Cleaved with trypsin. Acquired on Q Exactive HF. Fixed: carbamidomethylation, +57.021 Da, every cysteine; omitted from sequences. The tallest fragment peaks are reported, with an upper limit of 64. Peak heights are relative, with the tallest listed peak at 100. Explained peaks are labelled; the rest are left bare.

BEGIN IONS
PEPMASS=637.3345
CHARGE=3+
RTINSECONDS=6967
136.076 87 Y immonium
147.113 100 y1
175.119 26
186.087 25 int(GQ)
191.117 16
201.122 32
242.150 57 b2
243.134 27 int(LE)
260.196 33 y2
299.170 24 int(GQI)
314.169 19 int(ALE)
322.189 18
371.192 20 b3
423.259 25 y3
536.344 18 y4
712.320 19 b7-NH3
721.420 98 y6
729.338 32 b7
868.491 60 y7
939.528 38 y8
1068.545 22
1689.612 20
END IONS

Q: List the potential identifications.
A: LQEATDALEAFGQIYLK
Estimated probability: 0.99
Other candidates: none

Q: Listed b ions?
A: b2, b3 and b7.